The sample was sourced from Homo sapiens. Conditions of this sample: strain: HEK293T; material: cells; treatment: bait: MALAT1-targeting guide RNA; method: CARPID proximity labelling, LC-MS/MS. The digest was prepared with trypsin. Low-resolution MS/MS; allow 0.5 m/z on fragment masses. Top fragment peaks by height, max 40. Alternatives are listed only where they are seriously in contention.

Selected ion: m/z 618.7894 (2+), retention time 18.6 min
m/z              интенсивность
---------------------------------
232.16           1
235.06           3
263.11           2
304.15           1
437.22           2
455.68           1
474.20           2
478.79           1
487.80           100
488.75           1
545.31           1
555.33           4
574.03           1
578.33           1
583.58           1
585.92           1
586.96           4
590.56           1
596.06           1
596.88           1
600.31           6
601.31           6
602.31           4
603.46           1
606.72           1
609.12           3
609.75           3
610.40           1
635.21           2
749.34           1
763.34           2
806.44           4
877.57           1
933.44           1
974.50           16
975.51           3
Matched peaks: y2 = 304.15; y4 = 474.20; y5 = 545.31; y8 = 806.44; y10 = 974.50; y10++ = 487.80; b2 = 263.11; b6 = 635.21; b8 = 763.34; b10 = 933.44; a2 = 235.06; precursor-H2O++ = 609.75; y10 M+1 = 975.51
Putative IDs: {"M[+31.9898]VPAGM[+15.9949]GAGLER": "highly likely, 90%"}
Chemical formula: C49H85N15O18S2; Calculated mass: 1235.5638 Da; Precursor error: +0.3 ppm; Intensity explained: 74%; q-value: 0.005; Order not fixed by the main ion series: M1-V2, P3-A4, G5-M6, G9-L10, E11-R12